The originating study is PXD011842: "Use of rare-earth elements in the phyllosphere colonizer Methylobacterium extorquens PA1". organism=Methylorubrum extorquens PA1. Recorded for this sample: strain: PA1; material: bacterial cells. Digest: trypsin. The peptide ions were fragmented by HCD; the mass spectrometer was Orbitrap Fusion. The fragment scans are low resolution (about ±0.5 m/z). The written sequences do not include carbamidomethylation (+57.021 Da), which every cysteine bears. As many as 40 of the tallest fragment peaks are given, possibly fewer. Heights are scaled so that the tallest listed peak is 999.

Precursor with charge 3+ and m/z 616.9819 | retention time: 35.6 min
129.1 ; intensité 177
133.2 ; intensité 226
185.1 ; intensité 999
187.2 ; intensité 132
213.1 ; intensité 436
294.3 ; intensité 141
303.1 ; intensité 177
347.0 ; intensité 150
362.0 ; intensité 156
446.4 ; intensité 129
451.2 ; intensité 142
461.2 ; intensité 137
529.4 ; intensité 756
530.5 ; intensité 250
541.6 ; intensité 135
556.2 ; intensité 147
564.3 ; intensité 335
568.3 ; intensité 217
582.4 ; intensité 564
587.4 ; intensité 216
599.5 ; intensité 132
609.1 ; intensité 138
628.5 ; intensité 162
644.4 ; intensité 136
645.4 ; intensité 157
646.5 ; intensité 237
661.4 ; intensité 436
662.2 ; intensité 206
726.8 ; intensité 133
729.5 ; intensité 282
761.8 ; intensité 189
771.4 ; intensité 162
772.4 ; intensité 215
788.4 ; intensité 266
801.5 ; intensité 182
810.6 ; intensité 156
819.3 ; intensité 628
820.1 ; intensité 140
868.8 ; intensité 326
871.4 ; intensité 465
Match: IVDACYGAQAATVPEKR
ID confidence: confident
Modifications: only the fixed ones; Molecular formula: C79H129N23O26S; Backbone bonds with an ion: 9 of 16; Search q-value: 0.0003; Residues the ladder does not order: A4-Y6, G7-Q9, P14-E15, K16-R17
Ion assignments: [(303.1, "y2"), (529.4, "y4"), (628.5, "y5"), (729.5, "y6"), (871.4, "y8"), (564.3, "y11(2+)"), (761.8, "y14(2+)"), (819.3, "y15(2+)"), (868.8, "y16(2+)"), (213.1, "b2"), (185.1, "a2"), (530.5, "y4 iso1")]